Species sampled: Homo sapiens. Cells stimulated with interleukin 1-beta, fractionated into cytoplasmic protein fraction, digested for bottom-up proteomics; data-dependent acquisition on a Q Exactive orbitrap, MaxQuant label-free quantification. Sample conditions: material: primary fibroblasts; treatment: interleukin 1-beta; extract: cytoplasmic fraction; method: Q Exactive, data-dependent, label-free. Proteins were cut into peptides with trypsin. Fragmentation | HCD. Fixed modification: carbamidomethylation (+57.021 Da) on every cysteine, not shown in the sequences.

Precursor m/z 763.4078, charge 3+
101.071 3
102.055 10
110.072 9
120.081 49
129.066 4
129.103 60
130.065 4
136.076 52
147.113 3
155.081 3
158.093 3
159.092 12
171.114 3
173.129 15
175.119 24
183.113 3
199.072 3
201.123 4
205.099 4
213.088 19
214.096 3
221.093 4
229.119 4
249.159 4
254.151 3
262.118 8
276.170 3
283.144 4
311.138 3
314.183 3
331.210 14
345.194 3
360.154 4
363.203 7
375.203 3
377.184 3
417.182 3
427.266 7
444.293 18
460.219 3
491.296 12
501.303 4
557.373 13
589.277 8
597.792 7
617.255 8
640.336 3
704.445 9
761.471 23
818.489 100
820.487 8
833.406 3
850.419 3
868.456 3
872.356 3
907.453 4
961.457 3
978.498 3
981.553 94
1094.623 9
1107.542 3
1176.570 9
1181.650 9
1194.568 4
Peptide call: KSFKPDFGAESIYGGFLLGVR - 99%
Chemical formula: C108H162N26O29; Matched intensity: 80%; Bonds covered: 14 of 20; Species: Homo sapiens; Neutral mass: 2287.202 Da; Order taken from the database: K1-F3, P5-G8, G19-V20
Fragment matches: 101.071: int. GA-CO | 102.055: immonium E | 120.081: immonium F | 129.066: int. GA | 136.076: immonium Y | 158.093: y1-NH3 | 171.114: int. LG | 173.129: int. SI-CO | 175.119: y1 | 183.113: int. SI-H2O | 201.123: int. SI | 205.099: int. FG | 213.088: int. PD | 221.093: int. YG | 262.118: int. GGF | 276.170: int. FK | 314.183: y3-NH3 | 331.210: y3 | 345.194: b3-H2O | 360.154: int. PDF | 363.203: b3 | 375.203: int. GGFL | 427.266: y4-NH3 | 444.293: y4 | 491.296: b4 | 557.373: y5 | 589.277: b11-NH3++ | 597.792: b11++ | 617.255: int. PDFGAE | 704.445: y6 | 761.471: y7 | 818.489: y8 | 833.406: b7-NH3 | 907.453: b8 | 978.498: b9 | 981.553: y9 | 1094.623: y10 | 1107.542: b10 | 1176.570: b11-H2O | 1181.650: y11 | 1194.568: b11